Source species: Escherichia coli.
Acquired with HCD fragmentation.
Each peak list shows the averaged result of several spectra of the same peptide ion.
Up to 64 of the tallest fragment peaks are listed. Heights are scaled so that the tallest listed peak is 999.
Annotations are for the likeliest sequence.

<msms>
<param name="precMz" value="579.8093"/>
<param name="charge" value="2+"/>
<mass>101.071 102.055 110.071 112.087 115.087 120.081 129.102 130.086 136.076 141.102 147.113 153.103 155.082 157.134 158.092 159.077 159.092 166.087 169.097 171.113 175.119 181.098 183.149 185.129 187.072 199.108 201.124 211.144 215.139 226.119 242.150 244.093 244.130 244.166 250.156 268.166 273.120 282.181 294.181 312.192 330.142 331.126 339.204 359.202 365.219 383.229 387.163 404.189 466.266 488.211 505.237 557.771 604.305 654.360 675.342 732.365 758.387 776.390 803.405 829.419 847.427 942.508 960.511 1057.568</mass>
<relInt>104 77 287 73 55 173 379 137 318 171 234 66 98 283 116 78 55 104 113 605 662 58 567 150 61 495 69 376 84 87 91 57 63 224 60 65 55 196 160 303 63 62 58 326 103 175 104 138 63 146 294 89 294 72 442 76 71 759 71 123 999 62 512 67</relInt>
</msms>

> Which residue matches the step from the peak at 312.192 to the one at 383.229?
Subtraction gives 71.037, which matches the residue mass of alanine (A) (71.037).

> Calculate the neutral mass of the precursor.
By the relation M = (m/z − 1.00728) × 2, M is 1157.604 Da.

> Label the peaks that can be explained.
175.12  y(1) +R
404.19  y(4) +GGD
505.24  y(5) +T
604.31  y(6) +V
675.34  y(7) +A
776.39  y(8) +T
847.43  y(9) +A
960.51  y(10) +L
1057.57  y(11) +P
199.11  b(2) +TP
312.19  b(3) +L
383.23  b(4) +A
158.09  y(1)-NH3
273.12  y(2)-NH3
330.14  y(3)-NH3
387.16  y(4)-NH3
488.21  y(5)-NH3
829.42  y(9)-H2O
942.51  y(10)-H2O
181.10  b(2)-H2O
294.18  b(3)-H2O
365.22  b(4)-H2O
466.27  b(5)-H2O
171.11  a(2)
157.13  int(LA-CO)
159.08  int(TG)
183.15  int(PL-CO)
185.13  int(LA)
201.12  int(VT)
211.14  int(PL)
226.12  int(ATA-H2O)
244.13  int(ATA)
282.18  int(PLA)
331.13  int(TGGD)
112.09  Imm-R-NH3

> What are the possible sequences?
TPLATAVTGGDR [0.99]

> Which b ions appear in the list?
b2, b3 and b4.

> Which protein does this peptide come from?
Motility protein B (motB, P0AF06), residues 64 to 75.

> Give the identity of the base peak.
mz=847.427; ion=y(9); description=the last 9 residues (ATAVTGGDR), charge 1+